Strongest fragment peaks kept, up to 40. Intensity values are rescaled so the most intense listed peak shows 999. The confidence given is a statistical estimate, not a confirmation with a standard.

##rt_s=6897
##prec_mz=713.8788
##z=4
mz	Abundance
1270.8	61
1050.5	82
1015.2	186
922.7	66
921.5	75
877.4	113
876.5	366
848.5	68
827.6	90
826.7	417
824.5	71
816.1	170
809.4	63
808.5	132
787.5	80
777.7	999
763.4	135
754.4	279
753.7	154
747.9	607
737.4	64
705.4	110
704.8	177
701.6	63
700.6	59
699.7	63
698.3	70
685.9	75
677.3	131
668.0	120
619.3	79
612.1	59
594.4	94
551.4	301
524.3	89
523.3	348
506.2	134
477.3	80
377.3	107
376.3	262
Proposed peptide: LHGGTPANFLDVGGGATVHQVTEAFK(tmt)
Confidence in the match: 0.90
Modified residues: a TMT 6/10/11-plex tag on K26
Precursor error: +1.4 ppm
Explained intensity: 50%
Bonds covered: 6 of 25
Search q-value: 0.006
From protein: Succinate--CoA ligase [ADP-forming] subunit beta, mitochondrial (SUCLA2, Q9P2R7)
Residues: 337-362
Organism: Homo sapiens
Residues whose order the peaks leave open: L1-V12, G14-V21, T22-E23
Annotated peaks: b24^3 at 777.7 | b25^3 at 826.7 | y2 at 523.3 | y1 at 376.3 | b21^2 at 1015.2 | y14^2 at 816.1 | b23^3 at 753.7 | y2-NH3 at 506.2 | b21^3 at 677.3 | y4-H2O at 705.4 | y3 at 594.4 | y2 M+1 at 524.3 | y13^2 at 787.5 | y5 at 824.5 | y9-NH3 at 1270.8 | b12^2 at 612.1

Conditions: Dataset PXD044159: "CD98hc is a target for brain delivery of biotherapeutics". The sample analysed here came from Homo sapiens. Proteolysis was carried out with trypsin. Which instrument and fragmentation? Orbitrap Fusion and CID. Fragment tolerance: 0.5 m/z.